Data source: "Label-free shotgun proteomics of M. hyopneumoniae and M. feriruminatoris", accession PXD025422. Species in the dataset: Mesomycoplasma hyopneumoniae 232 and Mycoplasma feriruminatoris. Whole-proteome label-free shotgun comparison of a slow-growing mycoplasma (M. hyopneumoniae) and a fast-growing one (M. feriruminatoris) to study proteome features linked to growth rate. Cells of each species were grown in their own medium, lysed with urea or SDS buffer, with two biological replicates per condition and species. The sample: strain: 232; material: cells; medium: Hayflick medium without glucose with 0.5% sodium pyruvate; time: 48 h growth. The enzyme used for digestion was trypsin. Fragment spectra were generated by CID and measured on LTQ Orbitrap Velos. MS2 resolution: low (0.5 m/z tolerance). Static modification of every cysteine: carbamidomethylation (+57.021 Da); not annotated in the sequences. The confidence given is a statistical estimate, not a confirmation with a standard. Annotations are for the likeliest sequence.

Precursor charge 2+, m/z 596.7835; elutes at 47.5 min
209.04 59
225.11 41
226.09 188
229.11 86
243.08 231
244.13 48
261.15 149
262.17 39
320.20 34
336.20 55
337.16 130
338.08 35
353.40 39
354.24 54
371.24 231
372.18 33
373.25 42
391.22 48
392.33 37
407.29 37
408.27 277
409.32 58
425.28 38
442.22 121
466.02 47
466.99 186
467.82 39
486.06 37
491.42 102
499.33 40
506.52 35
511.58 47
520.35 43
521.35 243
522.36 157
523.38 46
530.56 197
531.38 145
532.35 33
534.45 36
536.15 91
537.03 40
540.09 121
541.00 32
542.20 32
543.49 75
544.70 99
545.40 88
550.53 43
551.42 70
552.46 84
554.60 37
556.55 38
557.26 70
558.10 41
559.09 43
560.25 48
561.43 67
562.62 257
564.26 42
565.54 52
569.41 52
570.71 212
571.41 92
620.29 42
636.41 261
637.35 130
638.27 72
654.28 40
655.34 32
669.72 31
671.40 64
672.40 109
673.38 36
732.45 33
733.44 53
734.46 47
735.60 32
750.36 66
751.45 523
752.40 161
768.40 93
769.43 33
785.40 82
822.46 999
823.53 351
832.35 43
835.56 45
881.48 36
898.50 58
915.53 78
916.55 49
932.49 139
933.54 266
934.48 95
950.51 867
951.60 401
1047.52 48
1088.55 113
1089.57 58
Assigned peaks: 261.15 [y2]; 408.27 [y3]; 521.35 [y4]; 636.41 [y5]; 751.45 [y6]; 822.46 [y7]; 950.51 [y8]; 540.09 [y9^2]; 243.08 [b2]; 371.24 [b3]; 442.22 [b4]; 557.26 [b5]; 672.40 [b6]; 785.40 [b7]; 932.49 [b8]; 391.22 [y3-17]; 733.44 [y6-18]; 225.11 [b2-18]; 226.09 [b2-17]; 354.24 [b3-17]; 425.28 [b4-17]; 654.28 [b6-18]; 768.40 [b7-17]; 915.53 [b8-17]; 372.18 [b3 iso1]; 409.32 [y3 iso1]; 637.35 [y5 iso1]; 673.38 [b6 iso1]; 752.40 [y6 iso1]; 769.43 [b7-17 iso1]; 823.53 [y7 iso1]; 916.55 [b8-17 iso1]; 951.60 [y8 iso1]
Peptide call: NQQADDLFNK, 99%
Mods: none; Precursor mass error: +0.4 ppm; Explained intensity: 58%; Bond coverage: 8 of 9; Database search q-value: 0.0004; Protein's organism: Mesomycoplasma hyopneumoniae; Observed mass: 1191.552 Da